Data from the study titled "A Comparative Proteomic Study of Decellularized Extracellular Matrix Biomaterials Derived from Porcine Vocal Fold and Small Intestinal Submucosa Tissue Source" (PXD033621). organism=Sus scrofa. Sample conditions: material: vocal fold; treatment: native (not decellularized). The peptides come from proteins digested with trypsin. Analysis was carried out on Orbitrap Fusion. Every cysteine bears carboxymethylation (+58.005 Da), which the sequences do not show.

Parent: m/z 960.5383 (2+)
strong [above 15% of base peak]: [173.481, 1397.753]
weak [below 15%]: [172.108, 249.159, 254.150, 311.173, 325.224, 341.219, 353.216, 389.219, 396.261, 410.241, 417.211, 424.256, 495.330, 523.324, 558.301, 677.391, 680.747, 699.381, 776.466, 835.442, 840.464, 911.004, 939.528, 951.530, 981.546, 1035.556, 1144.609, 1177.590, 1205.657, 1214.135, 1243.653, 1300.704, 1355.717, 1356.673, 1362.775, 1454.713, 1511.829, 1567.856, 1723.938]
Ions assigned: 558.30 -> y6; 981.55 -> y11; 1144.61 -> y12 +Y; 1300.70 -> y14 +GV; 1397.75 -> y15 +P; 699.38 -> y15^2; 1567.86 -> y17 +GL; 1723.94 -> y19 +GV; 911.00 -> y20^2 +P; 254.15 -> b3 +VPG; 353.22 -> b4 +V; 410.24 -> b5 +G; 523.32 -> b6 +L; 677.39 -> b8 +PG; 776.47 -> b9 +V; 939.53 -> b10 +Y; 1362.78 -> b15; 325.22 -> a4; 495.33 -> a6; 951.53 -> precursor-H2O^2; 311.17 -> internal PGVG; 417.21 -> internal PGVY; 424.26 -> internal PGVGL
What it could be:
#1 VPGVGLPGVYPGGVLPGTGAR | 99%
Chemical formula: C88H142N24O24 | Precursor error: -0.4 ppm | Bond coverage: 11 of 20 | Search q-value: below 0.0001